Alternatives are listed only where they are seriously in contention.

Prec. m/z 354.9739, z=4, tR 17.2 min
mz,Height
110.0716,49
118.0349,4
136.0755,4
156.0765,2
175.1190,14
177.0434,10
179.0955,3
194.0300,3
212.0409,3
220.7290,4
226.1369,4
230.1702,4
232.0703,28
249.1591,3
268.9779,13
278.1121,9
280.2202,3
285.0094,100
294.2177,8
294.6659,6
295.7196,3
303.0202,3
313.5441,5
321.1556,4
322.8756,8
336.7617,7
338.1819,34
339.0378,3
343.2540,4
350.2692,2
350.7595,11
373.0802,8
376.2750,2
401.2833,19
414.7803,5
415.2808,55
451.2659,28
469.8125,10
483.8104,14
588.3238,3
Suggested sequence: [+229.1629]-K[+229.1629]IEHLYR, 99%
Calculated monoisotopic mass: 1415.8655 Da; Cleavages seen: 6 of 6; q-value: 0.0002; Protein: Uncharacterized protein (DQK91_21755, A0A6P1ZDK0); Organism: Oceanidesulfovibrio marinus; Order not fixed by the main ion series: none
Marked peaks:
175.12: y1
338.18: y2
451.27: y3
226.14: y3^2+
588.32: y4
294.67: y4^2+
294.22: b1^2+
350.76: b2^2+
415.28: b3^2+
483.81: b4^2+
322.88: b4^3+
321.16: y2-NH3
110.07: Imm-H
136.08: Imm-Y
230.17: intact tag

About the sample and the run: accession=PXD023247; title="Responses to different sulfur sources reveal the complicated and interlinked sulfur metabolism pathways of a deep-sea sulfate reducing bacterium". Sample origin: Oceanidesulfovibrio marinus. Recorded for this sample: run type: fraction series; strain: CS1; material: cells. Peptides were produced with trypsin as the protease. Mass spectrometer Q Exactive Plus, fragmentation HCD.